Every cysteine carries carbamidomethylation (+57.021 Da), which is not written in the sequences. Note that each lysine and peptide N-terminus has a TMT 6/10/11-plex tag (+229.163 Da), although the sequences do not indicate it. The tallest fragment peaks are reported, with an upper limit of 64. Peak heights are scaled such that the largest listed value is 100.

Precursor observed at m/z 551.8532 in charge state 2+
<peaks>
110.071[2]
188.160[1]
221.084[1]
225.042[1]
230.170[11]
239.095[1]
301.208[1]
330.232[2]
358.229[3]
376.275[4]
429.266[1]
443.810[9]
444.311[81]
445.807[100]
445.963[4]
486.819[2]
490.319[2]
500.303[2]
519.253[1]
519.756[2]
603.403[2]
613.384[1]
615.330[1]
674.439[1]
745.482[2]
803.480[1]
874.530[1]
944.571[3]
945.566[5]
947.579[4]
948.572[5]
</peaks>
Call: AAAGGGLK - fair, 75%; else AAGAGGLK - speculative, 10%
Two adjacent residues could be the other way round.
Marked peaks, assuming the first:
<peaks>
110.071[2] [?]
188.160[1] [?]
221.084[1] [?]
225.042[1] [?]
230.170[11] [tag ion]
239.095[1] [?]
301.208[1] [b1]
330.232[2] [?]
358.229[3] [?]
376.275[4] [y1]
429.266[1] [?]
443.810[9] [?]
444.311[81] [?]
445.807[100] [?]
445.963[4] [?]
486.819[2] [?]
490.319[2] [?]
500.303[2] [b4]
519.253[1] [?]
519.756[2] [?]
603.403[2] [y4]
613.384[1] [?]
615.330[1] [?]
674.439[1] [?]
745.482[2] [?]
803.480[1] [?]
874.530[1] [?]
944.571[3] [?]
945.566[5] [?]
947.579[4] [?]
948.572[5] [?]
</peaks>

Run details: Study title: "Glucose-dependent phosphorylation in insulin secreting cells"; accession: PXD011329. The sample was taken from Rattus norvegicus. Conditions of this sample: strain: INS-1E; material: cell lysate; medium: Krebs-Ringer bicarbonate HEPES buffer; multiplexed conditions: high glucose 16.7 mM and low glucose 2.5 mM at 5, 30 and 60 min. Protein cleavage by trypsin. Instrument used: LTQ Orbitrap Elite.